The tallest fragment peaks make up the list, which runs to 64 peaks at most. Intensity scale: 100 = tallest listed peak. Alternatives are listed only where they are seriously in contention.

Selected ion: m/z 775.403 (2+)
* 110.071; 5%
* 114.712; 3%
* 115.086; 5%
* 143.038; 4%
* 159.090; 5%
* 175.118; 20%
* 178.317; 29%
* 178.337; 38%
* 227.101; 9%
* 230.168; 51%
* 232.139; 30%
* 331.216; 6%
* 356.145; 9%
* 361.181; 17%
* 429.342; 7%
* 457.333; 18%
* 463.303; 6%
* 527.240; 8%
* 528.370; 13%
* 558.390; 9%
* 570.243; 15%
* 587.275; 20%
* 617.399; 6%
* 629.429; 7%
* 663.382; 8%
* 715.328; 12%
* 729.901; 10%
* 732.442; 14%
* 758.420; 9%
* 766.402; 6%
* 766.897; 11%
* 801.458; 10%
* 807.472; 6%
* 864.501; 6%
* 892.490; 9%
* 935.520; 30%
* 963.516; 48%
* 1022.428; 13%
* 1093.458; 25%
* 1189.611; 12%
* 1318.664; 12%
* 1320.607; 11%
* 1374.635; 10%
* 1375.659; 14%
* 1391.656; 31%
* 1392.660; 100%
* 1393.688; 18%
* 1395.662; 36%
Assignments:
230.168 → whole tag
963.516 → b7
232.139 → y2
1093.458 → y10
587.275 → y5
175.118 → y1
457.333 → b2
361.181 → y3
570.243 → y5-NH3
1375.659 → b11
528.370 → b3
1022.428 → y9
1318.664 → b10
715.328 → y7
1189.611 → b9
766.897 → prec-NH3^2
356.145 → int. PEE
892.490 → b6
429.342 → a2
766.402 → prec-H2O^2
Rank 1: K[+229.1629]VAFC[+57.0215]GAPEEGR
P(correct): 75%
Not ruled out: [+229.1629]-KVAFC[+57.0215]GAPEEGR [20%]
Measured neutral mass: 1548.791 Da

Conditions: The biological source of the sample is Homo sapiens. Sample details: material: cultured cells. The protein sample was treated with trypsin for digestion. Acquired on Orbitrap Fusion Lumos with HCD.